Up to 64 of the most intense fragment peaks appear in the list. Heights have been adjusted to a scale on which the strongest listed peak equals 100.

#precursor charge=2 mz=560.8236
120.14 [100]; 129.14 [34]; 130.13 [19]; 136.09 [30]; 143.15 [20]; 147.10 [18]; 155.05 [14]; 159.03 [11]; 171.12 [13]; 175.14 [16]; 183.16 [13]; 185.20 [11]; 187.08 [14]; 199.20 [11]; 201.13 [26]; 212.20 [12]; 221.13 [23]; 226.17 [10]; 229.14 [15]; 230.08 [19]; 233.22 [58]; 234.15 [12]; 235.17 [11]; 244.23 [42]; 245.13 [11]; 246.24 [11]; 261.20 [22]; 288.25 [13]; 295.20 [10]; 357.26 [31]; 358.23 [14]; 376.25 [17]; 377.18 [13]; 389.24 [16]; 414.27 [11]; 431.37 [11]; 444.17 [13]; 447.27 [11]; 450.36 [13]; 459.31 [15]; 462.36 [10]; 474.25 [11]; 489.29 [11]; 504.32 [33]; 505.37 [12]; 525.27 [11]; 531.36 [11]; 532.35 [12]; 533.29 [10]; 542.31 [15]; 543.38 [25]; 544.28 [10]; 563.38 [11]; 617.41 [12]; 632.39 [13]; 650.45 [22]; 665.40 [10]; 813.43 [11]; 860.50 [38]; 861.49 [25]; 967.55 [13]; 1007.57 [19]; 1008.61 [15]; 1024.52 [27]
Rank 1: LFDLQFLPK
Confidence in the match: 99%
Chemical formula: C56H85N11O13
Error: -0.2 ppm
Matched intensity: 42%
Backbone bonds with an ion: 8 of 8
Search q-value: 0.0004
Protein: Uncharacterized protein (A0A913YB80)
Position in protein: 1709-1717
Species: Exaiptasia diaphana
Order not fixed by the main ion series: none
Fragment ions: imm. F = 120.14, y1-H2O = 129.14, y1 = 147.10, y2-H2O = 226.17, a2 = 233.22, y2 = 244.23, b2 = 261.20, y3 = 357.26, b3 = 376.25, b4 = 489.29, y4 = 504.32, y4 isotope = 505.37, b5 = 617.41, y5 = 632.39, y7 = 860.50, y7 isotope = 861.49, y8 = 1007.57

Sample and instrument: The material is from Exaiptasia diaphana. The study asks how the identity of the dinoflagellate symbiont (native Breviolum minutum versus non-native Symbiodinium microadriaticum or Durusdinium trenchii) shapes the host proteome and metabolome response of the anemone Aiptasia to heat stress. Inoculated anemones were kept at control temperature or ramped to 32 °C, with 5 replicate jars per symbiont and temperature, and the host fraction was analysed. Conditions of this sample: material: host tissue fraction (symbionts removed). Protein digestion was performed with trypsin. Spectra were acquired by HCD fragmentation; the instrument was Orbitrap Fusion Lumos. Fragment masses are of low resolution, good to about 0.5 m/z.